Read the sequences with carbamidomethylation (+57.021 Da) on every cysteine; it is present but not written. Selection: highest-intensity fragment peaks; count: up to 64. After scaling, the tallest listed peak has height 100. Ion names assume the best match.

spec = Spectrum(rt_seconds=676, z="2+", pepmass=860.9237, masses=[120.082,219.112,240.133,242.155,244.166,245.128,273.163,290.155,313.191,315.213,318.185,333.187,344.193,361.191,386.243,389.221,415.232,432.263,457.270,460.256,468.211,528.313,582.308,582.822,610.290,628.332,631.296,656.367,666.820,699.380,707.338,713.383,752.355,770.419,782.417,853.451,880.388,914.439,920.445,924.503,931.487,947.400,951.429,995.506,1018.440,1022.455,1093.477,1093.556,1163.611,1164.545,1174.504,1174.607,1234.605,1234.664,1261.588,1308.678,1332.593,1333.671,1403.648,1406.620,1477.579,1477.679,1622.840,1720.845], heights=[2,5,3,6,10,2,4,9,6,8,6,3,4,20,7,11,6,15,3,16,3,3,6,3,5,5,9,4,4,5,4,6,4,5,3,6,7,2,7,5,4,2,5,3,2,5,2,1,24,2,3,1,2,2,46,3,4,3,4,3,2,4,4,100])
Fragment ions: 120.08 [Imm-F] | 219.11 [b2+] | 240.13 [int. AAP] | 244.17 [y2+] | 318.19 [b3+] | 386.24 [y4+] | 389.22 [b4+] | 457.27 [y5+] | 460.26 [b5+] | 528.31 [y6+] | 582.31 [y15-H3PO4++] | 631.30 [y15++] | 656.37 [y8+] | 666.82 [y16++] | 699.38 [b8+] | 713.38 [y9+] | 770.42 [b9+] | 782.42 [y10-H3PO4+] | 853.45 [y11-H3PO4+] | 880.39 [y10+] | 924.50 [y12-H3PO4+] | 951.43 [y11+] | 1022.46 [y12+] | 1163.61 [y15-H3PO4+] | 1164.55 [y14+] | 1234.66 [y16-H3PO4+] | 1261.59 [y15+] | 1308.68 [b17-H3PO4+] | 1403.65 [y17+] | 1406.62 [b17+] | 1477.68 [b18+] | 1720.85 [precursor+]
Top hit: FAVAAPAAAAS(ph)GGAAAAAPK
Posterior probability: 99%
Alternatives: nothing close
Modified residues: phosphorylation on S11
Mass error: -1.0 ppm
Explained intensity: 69%
Neutral mass: 1719.833 Da
Residues the ladder does not order: F1-A2, G13-A14, P19-K20

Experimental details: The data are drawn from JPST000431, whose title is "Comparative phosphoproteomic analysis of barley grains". Experimental condition: organism: Hordeum vulgare; material: seed embryo; extract: phosphopeptide enrichment (HAMMOC). The enzyme used for digestion was trypsin. MS instrument: TripleTOF 5600.